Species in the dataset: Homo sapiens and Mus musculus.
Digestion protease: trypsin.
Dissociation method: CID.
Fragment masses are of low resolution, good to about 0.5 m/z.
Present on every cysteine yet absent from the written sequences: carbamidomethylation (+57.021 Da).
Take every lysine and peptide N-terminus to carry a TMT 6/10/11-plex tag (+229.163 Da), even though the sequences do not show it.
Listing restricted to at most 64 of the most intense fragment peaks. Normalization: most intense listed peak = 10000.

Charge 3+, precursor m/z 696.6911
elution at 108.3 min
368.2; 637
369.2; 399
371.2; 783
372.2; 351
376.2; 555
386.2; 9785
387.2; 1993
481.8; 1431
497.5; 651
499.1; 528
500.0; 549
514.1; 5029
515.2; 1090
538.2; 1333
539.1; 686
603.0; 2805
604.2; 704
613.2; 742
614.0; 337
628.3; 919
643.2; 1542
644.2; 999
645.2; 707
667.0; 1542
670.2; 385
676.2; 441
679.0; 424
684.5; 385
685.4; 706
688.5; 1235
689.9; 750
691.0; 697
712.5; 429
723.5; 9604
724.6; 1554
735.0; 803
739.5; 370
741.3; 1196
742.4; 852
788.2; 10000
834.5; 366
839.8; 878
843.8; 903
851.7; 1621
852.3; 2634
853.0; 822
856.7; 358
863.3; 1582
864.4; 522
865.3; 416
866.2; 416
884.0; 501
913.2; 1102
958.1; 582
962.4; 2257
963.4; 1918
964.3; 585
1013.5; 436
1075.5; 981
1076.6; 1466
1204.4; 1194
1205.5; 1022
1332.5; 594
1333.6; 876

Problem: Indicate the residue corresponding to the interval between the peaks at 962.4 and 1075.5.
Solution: The residue matching the gap of 113.1 is leucine or isoleucine (L/I), residue mass 113.1.

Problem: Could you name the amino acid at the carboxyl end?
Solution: Arginine (R)

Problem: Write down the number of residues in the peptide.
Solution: The peptide is 17 residues long.

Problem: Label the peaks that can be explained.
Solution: {"788.2": "b13(2+)", "386.2": "y3", "723.5": "b12(2+)", "514.1": "y4", "603.0": "b10(2+)", "852.3": "b14(2+)", "962.4": "b8", "387.2": "y3 iso1", "863.3": "b7", "643.2": "y5", "667.0": "b11(2+)", "481.8": "b8(2+)", "538.2": "b9(2+)", "515.2": "y4 iso1", "1075.5": "b9", "613.2": "y10(2+)", "1332.5": "b11", "864.4": "b7 iso1", "1013.5": "y8"}

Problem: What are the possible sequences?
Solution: ASSEMGAVLEQLEQPNR (almost certain)

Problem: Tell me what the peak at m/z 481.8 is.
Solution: The signal at m/z 481.8 is annotated b8(2+): the first 8 residues (ASSEMGAV), charge 2+.

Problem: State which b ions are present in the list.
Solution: b7, b8, b9, b10, b11, b12, b13 and b14.